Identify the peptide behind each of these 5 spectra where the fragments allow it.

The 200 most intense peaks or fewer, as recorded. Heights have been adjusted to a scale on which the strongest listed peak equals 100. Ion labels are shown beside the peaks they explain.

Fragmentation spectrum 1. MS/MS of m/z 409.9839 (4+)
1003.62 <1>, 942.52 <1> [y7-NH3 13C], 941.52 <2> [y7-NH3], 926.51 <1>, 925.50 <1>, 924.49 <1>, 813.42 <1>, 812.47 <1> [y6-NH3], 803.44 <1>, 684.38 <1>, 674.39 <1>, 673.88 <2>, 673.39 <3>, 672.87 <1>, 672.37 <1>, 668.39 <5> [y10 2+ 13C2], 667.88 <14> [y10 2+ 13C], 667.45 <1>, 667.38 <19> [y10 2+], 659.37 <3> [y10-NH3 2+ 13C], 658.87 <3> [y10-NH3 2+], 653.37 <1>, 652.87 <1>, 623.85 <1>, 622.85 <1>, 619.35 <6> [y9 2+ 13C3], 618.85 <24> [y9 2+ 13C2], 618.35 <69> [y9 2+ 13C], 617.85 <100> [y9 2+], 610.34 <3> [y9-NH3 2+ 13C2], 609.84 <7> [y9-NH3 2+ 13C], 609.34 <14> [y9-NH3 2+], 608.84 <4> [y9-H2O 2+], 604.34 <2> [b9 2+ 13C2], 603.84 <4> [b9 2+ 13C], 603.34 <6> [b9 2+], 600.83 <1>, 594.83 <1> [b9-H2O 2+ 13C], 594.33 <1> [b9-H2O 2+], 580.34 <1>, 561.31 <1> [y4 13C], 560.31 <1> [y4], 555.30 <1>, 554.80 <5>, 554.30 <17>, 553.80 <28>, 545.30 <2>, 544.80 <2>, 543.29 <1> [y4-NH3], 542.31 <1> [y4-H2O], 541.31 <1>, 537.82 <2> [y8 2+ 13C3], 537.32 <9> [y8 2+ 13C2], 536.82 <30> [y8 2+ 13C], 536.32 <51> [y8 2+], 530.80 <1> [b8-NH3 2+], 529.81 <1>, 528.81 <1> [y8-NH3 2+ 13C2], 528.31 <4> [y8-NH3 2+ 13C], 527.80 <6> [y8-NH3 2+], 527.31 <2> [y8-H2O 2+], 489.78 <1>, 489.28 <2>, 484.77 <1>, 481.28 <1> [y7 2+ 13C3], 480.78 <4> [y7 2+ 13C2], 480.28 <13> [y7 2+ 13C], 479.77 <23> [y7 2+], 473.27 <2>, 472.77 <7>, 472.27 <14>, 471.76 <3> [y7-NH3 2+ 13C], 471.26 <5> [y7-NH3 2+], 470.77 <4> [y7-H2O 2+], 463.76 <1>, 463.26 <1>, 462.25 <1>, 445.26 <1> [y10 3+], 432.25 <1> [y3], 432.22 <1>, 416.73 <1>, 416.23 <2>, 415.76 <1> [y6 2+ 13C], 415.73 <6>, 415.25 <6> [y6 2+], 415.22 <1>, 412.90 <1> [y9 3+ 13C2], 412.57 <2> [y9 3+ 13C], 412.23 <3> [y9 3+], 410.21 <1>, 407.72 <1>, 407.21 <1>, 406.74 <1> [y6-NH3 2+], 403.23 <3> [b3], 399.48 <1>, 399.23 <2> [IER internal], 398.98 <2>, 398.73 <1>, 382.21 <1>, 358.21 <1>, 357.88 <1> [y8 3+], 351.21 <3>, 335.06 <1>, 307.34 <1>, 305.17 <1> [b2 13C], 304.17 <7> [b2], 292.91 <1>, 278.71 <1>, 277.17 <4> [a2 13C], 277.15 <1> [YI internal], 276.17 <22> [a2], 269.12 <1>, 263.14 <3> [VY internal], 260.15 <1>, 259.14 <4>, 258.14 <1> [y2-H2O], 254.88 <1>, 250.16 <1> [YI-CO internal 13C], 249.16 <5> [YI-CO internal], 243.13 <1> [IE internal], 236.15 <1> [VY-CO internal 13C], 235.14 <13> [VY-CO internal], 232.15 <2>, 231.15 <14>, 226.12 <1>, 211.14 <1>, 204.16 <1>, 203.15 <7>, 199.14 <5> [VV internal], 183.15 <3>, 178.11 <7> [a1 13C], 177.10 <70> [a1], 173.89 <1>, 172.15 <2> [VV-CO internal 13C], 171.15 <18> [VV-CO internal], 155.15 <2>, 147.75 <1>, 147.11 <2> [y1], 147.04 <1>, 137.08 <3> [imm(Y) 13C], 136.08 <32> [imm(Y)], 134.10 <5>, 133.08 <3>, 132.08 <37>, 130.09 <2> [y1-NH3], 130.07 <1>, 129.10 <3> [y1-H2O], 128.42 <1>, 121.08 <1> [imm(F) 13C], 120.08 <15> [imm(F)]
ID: [+57.0215]-FVVYIERIQREK
P(correct): 70%
Precursor neutral mass: 1635.906 Da

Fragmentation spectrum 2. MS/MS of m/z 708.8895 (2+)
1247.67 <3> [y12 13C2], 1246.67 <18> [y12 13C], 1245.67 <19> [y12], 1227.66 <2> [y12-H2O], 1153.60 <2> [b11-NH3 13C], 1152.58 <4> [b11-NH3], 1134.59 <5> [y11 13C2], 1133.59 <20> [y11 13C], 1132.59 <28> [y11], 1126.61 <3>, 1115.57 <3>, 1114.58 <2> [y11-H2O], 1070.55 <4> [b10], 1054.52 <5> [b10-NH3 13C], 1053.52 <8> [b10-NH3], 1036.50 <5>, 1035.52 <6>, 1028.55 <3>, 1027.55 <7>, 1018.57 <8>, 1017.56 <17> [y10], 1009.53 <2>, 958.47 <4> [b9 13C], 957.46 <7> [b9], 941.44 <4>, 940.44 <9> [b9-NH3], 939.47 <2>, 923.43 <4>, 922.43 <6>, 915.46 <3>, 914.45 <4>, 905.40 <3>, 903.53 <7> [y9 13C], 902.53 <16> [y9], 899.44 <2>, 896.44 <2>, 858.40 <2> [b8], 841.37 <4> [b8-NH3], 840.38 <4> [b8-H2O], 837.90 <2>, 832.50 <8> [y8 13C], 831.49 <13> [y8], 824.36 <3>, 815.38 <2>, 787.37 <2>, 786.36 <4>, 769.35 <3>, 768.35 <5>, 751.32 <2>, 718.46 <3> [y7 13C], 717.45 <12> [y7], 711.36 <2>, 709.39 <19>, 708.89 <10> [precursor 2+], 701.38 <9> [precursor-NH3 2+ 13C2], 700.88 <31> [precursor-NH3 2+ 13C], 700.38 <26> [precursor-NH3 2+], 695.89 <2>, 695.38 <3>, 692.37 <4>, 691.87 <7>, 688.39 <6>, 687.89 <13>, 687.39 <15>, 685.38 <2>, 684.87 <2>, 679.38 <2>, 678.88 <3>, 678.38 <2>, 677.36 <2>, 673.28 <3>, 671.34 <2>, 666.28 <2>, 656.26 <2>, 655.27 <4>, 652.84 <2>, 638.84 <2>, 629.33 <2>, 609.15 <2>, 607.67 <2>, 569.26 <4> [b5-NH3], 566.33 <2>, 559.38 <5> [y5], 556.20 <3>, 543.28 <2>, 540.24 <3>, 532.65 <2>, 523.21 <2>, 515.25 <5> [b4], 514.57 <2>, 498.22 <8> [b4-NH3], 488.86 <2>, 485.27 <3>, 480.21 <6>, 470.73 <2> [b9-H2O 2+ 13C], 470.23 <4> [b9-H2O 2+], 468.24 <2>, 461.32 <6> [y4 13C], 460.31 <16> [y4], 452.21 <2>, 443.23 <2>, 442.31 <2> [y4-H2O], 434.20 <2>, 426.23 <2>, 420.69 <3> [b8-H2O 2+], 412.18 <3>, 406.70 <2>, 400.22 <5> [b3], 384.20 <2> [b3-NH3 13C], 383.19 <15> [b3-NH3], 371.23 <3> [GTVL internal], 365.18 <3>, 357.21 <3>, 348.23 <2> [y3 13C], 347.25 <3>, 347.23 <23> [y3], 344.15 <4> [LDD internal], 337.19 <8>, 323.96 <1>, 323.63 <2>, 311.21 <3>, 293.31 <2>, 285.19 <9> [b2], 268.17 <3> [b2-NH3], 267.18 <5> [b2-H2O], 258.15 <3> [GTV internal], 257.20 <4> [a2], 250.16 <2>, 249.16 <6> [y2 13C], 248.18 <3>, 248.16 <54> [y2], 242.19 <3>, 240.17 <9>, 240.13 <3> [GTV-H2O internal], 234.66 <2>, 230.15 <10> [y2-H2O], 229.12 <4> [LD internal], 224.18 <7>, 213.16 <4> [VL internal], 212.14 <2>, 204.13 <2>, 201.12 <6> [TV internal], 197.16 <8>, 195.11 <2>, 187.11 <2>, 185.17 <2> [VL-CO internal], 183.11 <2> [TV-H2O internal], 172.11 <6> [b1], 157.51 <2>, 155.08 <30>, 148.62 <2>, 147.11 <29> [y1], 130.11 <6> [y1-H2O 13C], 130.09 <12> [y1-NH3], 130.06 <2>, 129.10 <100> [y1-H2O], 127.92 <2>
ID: [+43.0058]-KLDDANGTVLVTK
P(correct): 90%
Modifications: carbamylation on the N-terminus
Bond coverage: 11 of 12
Precursor neutral mass: 1415.764 Da

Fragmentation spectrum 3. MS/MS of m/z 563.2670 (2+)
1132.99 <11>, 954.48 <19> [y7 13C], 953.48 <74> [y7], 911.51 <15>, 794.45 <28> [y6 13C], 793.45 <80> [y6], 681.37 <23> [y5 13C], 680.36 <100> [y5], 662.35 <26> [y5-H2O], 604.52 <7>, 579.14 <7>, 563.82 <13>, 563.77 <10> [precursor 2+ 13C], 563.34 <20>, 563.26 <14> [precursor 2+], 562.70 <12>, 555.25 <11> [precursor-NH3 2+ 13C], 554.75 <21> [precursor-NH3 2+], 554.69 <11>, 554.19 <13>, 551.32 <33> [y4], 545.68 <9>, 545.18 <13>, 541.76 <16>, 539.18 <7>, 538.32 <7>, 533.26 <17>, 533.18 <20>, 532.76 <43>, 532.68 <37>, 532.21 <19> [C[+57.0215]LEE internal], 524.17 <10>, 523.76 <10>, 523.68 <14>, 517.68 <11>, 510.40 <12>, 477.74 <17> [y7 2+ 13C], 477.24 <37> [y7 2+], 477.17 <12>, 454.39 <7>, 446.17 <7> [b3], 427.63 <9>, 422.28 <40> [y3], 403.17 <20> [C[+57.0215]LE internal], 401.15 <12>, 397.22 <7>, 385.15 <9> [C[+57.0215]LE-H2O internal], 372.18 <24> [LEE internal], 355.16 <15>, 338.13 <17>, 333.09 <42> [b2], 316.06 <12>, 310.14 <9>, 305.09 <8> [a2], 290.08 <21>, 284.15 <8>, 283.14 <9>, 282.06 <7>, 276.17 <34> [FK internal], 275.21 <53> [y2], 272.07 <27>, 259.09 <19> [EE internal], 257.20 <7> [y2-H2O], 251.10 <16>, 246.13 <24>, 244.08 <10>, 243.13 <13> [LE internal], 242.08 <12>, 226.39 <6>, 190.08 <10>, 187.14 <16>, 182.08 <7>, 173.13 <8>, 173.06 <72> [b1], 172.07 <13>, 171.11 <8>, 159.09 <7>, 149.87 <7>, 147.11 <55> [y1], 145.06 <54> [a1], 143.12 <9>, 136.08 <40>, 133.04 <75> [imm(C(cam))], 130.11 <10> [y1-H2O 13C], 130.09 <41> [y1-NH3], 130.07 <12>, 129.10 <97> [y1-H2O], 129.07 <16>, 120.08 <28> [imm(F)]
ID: [+43.0058]-EC[+57.0215]LEEFKK
P(correct): 90%
Modifications: carbamylation on the N-terminus and carbamidomethylation on C2
Bond coverage: 7 of 7
Precursor neutral mass: 1124.519 Da

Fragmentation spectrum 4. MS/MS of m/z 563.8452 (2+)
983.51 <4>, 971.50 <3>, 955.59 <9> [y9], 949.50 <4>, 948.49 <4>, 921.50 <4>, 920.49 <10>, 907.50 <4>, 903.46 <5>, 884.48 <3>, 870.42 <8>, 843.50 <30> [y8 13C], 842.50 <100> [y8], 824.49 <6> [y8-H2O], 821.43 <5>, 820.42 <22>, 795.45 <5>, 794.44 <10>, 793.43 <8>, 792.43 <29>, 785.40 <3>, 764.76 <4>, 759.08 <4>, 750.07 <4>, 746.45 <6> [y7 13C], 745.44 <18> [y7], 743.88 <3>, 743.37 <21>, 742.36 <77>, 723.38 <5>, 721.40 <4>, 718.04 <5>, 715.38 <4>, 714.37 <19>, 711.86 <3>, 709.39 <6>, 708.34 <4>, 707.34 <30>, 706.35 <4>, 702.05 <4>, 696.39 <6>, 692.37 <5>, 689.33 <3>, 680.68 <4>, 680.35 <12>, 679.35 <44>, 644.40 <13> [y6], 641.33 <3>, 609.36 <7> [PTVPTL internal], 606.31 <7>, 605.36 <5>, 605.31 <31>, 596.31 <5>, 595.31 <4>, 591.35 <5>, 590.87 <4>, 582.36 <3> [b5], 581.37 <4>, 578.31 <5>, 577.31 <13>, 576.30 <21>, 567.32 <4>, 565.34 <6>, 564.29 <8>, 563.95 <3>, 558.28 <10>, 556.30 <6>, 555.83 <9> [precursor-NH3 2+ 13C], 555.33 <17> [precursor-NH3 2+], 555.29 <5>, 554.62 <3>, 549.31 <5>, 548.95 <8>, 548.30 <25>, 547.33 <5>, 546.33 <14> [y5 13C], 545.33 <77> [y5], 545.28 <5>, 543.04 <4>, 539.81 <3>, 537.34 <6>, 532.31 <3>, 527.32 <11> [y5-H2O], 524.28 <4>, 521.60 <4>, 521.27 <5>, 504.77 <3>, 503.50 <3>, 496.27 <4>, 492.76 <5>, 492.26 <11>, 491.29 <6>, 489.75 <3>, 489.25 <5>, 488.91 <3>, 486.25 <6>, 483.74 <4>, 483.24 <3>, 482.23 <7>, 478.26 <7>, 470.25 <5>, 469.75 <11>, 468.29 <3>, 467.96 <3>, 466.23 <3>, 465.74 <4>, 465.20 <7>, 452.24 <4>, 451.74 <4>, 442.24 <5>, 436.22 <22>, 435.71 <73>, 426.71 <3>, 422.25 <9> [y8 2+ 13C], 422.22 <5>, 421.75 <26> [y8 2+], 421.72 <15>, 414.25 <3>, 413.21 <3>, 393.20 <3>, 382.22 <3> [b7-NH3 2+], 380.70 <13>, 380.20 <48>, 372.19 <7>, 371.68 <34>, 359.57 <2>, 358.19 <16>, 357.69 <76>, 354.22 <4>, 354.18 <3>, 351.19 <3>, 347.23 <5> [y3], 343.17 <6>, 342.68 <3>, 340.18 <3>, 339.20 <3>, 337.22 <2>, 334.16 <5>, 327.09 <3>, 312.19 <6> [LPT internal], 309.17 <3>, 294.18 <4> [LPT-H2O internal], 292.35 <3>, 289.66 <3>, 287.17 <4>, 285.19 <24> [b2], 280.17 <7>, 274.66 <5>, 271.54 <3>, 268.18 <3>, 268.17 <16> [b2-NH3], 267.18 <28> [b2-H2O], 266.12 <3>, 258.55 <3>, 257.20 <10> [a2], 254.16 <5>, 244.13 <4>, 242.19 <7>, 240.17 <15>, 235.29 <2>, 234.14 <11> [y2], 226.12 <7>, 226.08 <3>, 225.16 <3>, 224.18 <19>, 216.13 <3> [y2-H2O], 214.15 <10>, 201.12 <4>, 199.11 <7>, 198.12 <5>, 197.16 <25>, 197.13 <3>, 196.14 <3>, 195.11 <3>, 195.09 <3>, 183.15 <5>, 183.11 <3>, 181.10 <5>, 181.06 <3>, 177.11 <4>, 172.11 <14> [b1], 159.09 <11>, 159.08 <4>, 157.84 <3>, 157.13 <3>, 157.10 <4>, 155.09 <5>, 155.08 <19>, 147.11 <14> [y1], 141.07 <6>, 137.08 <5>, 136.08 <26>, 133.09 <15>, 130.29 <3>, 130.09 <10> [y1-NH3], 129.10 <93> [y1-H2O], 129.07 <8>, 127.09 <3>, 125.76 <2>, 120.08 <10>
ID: [+43.0058]-KLPTVPTLSK
P(correct): 85%
Modifications: carbamylation on the N-terminus
Bond coverage: 8 of 9
Precursor neutral mass: 1125.676 Da

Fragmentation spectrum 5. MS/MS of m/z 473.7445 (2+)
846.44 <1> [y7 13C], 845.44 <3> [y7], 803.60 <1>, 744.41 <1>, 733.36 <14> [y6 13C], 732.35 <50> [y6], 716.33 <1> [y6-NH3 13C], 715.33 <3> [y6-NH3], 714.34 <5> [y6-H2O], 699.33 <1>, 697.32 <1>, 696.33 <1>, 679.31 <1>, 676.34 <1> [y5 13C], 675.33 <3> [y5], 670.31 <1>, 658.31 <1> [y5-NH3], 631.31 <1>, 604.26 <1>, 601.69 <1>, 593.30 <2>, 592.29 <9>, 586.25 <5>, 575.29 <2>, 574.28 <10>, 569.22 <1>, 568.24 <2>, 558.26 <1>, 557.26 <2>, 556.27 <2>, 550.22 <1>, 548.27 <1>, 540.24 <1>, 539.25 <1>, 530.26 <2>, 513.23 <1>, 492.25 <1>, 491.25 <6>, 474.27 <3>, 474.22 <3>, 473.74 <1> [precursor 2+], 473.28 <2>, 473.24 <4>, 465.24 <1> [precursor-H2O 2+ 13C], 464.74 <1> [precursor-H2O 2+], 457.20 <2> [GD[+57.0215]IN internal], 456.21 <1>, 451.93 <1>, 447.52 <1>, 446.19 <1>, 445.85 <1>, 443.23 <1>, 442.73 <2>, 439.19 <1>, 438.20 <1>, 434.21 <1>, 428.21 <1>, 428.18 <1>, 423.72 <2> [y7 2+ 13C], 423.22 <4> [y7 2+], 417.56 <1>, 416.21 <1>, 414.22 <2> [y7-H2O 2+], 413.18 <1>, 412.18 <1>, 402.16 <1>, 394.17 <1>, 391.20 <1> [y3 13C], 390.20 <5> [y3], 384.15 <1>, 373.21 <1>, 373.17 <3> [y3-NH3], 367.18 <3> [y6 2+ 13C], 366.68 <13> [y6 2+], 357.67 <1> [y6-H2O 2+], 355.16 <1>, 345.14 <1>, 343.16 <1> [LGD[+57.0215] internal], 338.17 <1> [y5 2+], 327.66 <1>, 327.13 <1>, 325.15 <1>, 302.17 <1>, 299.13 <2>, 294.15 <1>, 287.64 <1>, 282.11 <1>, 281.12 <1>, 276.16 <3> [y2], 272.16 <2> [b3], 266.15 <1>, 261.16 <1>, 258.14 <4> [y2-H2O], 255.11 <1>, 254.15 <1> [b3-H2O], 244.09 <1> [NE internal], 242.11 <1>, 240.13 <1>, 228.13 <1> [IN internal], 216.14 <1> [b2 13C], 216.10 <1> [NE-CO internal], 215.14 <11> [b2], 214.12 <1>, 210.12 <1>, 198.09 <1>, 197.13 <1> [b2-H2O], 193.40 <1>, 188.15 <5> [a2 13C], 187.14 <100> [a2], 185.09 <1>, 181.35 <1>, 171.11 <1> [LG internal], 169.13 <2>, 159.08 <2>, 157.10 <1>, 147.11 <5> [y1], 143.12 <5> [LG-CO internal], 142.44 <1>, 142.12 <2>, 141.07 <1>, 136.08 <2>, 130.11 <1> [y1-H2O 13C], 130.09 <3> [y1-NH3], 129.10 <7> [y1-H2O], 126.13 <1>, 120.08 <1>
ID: TLGD[+57.0215]INEK
P(correct): 75%
Precursor neutral mass: 945.474 Da

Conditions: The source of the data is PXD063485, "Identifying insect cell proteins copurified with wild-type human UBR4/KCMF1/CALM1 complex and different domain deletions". The biological source of the sample is Trichoplusia ni. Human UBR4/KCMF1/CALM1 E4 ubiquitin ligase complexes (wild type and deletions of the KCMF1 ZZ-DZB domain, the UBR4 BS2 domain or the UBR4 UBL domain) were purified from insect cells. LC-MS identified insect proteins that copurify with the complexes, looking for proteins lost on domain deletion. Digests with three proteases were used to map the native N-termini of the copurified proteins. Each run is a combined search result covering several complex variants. Sample details: strain: High Five cells; material: purified recombinant human UBR4/KCMF1/CALM1 complex with copurified insect proteins; extract: HisTrap affinity and size-exclusion purification. Digest: trypsin. These are HCD spectra acquired on Orbitrap Exploris 480.